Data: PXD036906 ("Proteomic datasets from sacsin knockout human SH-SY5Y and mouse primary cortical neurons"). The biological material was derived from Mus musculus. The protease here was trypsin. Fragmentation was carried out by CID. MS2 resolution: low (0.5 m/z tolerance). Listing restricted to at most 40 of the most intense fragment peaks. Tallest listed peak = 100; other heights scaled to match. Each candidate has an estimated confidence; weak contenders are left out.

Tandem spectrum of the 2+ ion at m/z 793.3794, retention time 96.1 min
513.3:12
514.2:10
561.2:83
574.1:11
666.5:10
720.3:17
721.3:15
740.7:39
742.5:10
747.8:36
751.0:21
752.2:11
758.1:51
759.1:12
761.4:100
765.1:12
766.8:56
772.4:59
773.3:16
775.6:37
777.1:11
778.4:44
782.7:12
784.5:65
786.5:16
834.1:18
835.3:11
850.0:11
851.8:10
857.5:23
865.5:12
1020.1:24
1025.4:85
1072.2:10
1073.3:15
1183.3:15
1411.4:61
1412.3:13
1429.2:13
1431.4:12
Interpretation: (tmt)-SEDC(cam)LWYLDR - 99%
Formula: C67[13C]4H105N16[15N]O22S | Share of listed intensity explained: 35% | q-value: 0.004 | From protein: Protein shisa-4 (Shisa4, Q8CA71) | Taxon: Mus musculus | Peptide ends: one end was not made by the enzyme | Residues whose order the peaks leave open: S1-D3, L8-D9
Peak annotations: {"y7": 1025.4, "b3": 561.2, "precursor-H2O 2+": 784.5, "b9": 1411.4, "b6": 1020.1, "b5": 834.1, "b7": 1183.3, "b9 13C": 1412.3, "y7 2+": 513.3, "y6": 865.5}